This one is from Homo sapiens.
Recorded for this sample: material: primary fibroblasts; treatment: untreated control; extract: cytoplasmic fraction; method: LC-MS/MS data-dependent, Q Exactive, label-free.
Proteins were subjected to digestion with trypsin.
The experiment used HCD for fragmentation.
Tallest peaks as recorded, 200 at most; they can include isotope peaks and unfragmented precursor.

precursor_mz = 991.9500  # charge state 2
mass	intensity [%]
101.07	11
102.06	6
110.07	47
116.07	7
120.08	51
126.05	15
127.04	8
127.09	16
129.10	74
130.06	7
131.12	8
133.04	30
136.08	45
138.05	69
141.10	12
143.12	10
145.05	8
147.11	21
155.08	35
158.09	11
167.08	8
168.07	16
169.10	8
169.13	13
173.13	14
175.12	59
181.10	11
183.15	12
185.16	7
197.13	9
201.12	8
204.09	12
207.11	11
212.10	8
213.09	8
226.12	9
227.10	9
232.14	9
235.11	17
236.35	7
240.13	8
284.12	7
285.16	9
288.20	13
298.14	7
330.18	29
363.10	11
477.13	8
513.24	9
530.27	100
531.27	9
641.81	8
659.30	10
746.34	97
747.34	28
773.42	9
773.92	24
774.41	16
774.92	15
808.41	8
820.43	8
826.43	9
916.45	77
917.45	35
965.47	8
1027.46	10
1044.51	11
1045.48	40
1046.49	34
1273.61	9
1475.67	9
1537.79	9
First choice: FSLC(cam)SDNLEGISEGPSNR selected as M+1
Confidence in the match: low, 55%
Next best: FSLC(cam)SDN(deam)LEGISEGPSNR [very low, 35%]
A deamidated peptide is hard to tell from a heavier isotope of the unmodified one.
Source protein: GTPase-activating protein and VPS9 domain-containing protein 1 (GAPVD1, Q14C86); Location: 565-582; Taxon: Homo sapiens; Measured neutral mass: 1981.885 Da (M+1 peak)
Fragment ions, assuming the first:
mz,ion
102.06,E immonium
120.08,F immonium
133.04,C(cam) immonium
158.09,y1-17
175.12,y1
207.11,a2
235.11,b2
284.12,int(EGP)
330.18,b3-18
363.10,int(C(cam)SD)
513.24,y5-17
530.27,y5
531.27,y5 isotope
659.30,y6
746.34,y7
747.34,y7 isotope
916.45,y9
917.45,y9 isotope
1027.46,y10-18
1045.48,y10
1046.49,y10 isotope